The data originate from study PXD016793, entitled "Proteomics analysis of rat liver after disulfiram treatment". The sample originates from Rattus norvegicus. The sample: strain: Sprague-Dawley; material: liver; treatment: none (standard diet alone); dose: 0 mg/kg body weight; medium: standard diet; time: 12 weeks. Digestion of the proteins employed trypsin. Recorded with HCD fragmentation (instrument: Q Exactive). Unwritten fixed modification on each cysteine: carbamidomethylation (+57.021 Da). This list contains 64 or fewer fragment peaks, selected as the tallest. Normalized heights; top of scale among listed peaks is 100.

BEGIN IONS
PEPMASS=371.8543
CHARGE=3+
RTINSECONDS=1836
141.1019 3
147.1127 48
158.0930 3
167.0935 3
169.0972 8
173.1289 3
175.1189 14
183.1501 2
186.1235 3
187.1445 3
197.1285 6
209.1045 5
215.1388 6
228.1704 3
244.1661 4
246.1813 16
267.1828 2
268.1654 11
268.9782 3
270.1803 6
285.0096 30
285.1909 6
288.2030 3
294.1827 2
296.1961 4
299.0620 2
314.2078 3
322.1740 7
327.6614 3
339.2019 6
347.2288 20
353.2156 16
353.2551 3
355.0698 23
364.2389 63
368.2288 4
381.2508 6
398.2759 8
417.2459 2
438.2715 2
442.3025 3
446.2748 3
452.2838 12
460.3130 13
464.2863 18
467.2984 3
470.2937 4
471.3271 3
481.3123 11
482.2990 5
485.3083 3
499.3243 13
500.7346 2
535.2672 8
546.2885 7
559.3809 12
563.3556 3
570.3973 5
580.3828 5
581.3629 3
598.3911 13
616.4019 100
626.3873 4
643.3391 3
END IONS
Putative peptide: not identified
Measured neutral mass: 1112.541 Da